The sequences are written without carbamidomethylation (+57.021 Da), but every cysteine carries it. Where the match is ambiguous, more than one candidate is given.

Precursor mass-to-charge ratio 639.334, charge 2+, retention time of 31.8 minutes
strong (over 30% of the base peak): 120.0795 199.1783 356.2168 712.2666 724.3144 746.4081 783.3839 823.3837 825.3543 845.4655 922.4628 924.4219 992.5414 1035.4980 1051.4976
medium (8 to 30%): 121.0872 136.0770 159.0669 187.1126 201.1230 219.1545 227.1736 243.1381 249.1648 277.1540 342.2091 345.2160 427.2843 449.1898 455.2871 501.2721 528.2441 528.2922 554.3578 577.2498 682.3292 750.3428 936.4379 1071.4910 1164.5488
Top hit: LIEVVFQNCR (very high, 99%)
Modifications: only the fixed ones
Chemical formula: C56H92N16O16S
Theoretical neutral mass: 1276.6598 Da
Explained intensity: 43%
Protein match: Importin beta-like (CEY00_Acc08875, A0A2R6R8Y0)
Protein positions: 749-758
Peak identities:
  1051.4976 y8
  823.3837 y6
  724.3144 y5
  199.1783 a2
  356.2168 b3
  922.4628 y7
  120.0795 imm. F
  227.1736 b2
  449.1898 y3
  455.2871 b4
  577.2498 y4
  554.3578 b5
Apparently also in the isolation window: HVCEADIVFVSVNTPTK, 3+, precursor 639.32. Ions: b6 712.2666, b7 825.3543, y8 845.4655, b8 924.4219, y9 992.5414, b9 1071.4910

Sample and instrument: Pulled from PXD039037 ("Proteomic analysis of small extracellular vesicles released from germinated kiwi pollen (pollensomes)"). Species: Actinidia chinensis. Experimental condition: material: extracellular vesicles from pollen; treatment: germinated pollen; medium: germination medium (10% sucrose, boric acid, calcium nitrate). Digest: trypsin. Data acquired on TripleTOF 6600.